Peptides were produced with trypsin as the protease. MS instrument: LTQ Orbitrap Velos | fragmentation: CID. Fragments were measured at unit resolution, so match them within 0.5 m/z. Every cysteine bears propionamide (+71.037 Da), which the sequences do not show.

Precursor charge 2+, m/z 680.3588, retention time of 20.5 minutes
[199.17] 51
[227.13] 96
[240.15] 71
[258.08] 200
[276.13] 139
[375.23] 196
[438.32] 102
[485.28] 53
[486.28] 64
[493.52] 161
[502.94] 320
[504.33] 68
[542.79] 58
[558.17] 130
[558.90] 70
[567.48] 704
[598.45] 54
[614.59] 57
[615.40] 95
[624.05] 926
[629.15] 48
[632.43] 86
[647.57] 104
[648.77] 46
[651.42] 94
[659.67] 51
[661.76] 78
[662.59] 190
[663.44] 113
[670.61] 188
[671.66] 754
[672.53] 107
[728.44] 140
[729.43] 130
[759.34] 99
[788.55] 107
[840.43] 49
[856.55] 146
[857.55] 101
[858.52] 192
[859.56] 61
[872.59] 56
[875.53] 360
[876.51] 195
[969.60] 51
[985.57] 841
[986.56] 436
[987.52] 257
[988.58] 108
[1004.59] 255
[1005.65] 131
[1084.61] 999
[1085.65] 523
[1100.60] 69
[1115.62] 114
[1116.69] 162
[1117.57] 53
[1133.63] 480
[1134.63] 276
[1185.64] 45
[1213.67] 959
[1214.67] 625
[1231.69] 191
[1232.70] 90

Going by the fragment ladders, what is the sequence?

Charge 2+ and m/z 680.3588 put the neutral mass of the precursor at 1358.703 Da.

y ladder as read from the C-terminus, with water plus a proton (19.018) as the base:
y2 276.13: +257.11 = a gap that fits A + W, or E + K/Q, or R + T (order open)
y3 375.23: +99.10 = V
y4 504.33: +129.10 = E
y5 632.43: +128.10 = K/Q
y6 788.55: +156.12 = R
y7 875.53: +86.98 = S
y8 1004.59: +129.06 = E
y9 1133.63: +129.04 = E
Interval from the last y ion to the full peptide (MH+): 226.08 = a gap that fits E + P, or L/I + L/I (order open)

b ladder as read from the N-terminus, with a proton (1.007) as the base:
b2 227.13: +226.12 = a gap that fits E + P, or L/I + L/I (order open)
b4 485.28: +258.15 = maybe E + E
b6 728.44: +243.16 = a gap that fits D + K/Q, or E + N, or G + W, or R + S (order open)
b7 856.55: +128.11 = K/Q
b8 985.57: +129.02 = E
b9 1084.61: +99.04 = V
b10 1213.67: +129.06 = E
From the final b ion to the whole peptide (MH+ minus water): 128.03 = K/Q

Together the steps give [226.12 Da]EESR(K/Q)EVE(K/Q), with each open stretch written as its mass.

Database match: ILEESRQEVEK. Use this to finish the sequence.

- IL: calculated 226.168, observed 226.12
The peptide's calculated mass is 1358.704 Da.

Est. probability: 99%
Fragment annotation: 276.13 is y2, 375.23 is y3, 504.33 is y4, 632.43 is y5, 788.55 is y6, 875.53 is y7, 438.32 is y7++, 1004.59 is y8, 502.94 is y8++, 1133.63 is y9, 567.48 is y9++, 624.05 is y10++, 227.13 is b2, 485.28 is b4, 728.44 is b6, 856.55 is b7, 985.57 is b8, 1084.61 is b9, 1213.67 is b10, 486.28 is y4-H2O, 615.40 is y5-NH3, 858.52 is y7-NH3, 1115.62 is y9-H2O, 199.17 is a2, 1185.64 is a10, 671.66 is precursor-H2O++, 859.56 is y7-NH3 M+1, 876.51 is y7 M+1, 986.56 is b8 M+1, 1005.65 is y8 M+1, 1085.65 is b9 M+1, 1134.63 is y9 M+1, 1214.67 is b10 M+1